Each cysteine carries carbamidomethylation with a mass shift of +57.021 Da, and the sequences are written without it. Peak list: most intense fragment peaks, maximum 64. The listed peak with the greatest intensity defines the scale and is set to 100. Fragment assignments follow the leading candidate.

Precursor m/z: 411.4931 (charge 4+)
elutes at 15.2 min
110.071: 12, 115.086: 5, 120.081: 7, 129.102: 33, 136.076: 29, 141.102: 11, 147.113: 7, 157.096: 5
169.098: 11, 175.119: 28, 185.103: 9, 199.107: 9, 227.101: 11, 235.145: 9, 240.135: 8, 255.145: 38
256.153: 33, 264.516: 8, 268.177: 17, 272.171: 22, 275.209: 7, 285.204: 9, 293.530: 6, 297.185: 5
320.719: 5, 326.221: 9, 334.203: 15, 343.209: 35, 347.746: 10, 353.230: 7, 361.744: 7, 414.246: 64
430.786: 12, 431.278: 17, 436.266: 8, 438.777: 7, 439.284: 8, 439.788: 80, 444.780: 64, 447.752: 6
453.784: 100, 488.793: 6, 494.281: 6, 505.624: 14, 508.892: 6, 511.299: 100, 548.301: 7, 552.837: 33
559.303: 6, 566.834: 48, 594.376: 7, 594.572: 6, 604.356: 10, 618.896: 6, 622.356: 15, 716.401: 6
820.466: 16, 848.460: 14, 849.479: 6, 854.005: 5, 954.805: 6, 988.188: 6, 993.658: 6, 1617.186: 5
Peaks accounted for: internal AP-CO (141.102), internal AP (169.098), y1 (175.119), internal PE-CO (199.107), internal PE (227.101), internal PAA (240.135), y2-NH3 (255.145), y5²⁺ (256.153), b2-NH3 (268.177), y2 (272.171), b2 (285.204), b5²⁺ (326.221), y3 (343.209), b6-NH3²⁺ (353.230), b6²⁺ (361.744), y4 (414.246), b8-H2O²⁺ (444.780), b8²⁺ (453.784), y14³⁺ (505.624), y5 (511.299), b10²⁺ (566.834)
Putative peptide: KRPLRAPSPEPAAPR
Certainty: 0.99
Mass error: +0.4 ppm | Intensity explained: 57% | Cleavages seen: 10 of 14 | Observed mass: 1641.943 Da | Residues the ladder does not order: P3-R5, P7-S8, P9-E10

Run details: Tandem mass spectra were obtained by HCD. No biological sample was used; the peptides were synthesised.